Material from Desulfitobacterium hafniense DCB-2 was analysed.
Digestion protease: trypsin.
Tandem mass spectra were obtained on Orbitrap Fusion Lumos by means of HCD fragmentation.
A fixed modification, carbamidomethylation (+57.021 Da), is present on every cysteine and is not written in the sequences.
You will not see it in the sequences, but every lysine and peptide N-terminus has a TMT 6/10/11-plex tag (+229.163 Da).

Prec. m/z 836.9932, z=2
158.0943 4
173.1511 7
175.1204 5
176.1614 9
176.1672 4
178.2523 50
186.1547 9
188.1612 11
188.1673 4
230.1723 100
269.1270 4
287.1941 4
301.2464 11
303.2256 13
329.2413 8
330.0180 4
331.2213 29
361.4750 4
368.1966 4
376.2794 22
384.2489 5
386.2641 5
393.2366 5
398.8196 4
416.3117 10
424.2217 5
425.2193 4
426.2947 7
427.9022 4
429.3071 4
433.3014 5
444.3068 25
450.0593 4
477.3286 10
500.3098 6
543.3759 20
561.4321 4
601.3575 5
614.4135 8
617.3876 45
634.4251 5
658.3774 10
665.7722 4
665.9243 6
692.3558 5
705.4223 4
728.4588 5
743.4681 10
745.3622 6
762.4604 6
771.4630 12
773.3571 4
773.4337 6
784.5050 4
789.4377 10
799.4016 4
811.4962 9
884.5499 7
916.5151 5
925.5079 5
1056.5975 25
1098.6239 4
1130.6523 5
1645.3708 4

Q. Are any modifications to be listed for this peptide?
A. Negative.

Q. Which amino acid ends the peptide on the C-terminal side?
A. Lysine (K)

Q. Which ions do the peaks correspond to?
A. y1 (376.2794) | y2 (433.3014) | y4 (617.3876) | y6 (789.4377) | b1 (329.2413) | b2 (386.2641) | b4 (500.3098) | b5 (601.3575) | b6 (658.3774) | b7 (771.4630) | b8 (884.5499) | b10 (1056.5975) | a1 (301.2464) | a7 (743.4681) | intact tag (230.1723)

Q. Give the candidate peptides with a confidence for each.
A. VGGGTGLIGDPSGK
How sure: secure, 99%
Lower-ranked matches: -

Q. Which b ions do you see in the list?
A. b1, b2, b4, b5, b6, b7, b8 and b10.

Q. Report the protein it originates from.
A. Tyrosine--tRNA ligase (tyrS, B8G0N6), residues 68 to 81.

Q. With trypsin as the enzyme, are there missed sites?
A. No missed sites.

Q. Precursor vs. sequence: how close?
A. By calculation the m/z is 836.9853, which means an error of +9.4 ppm.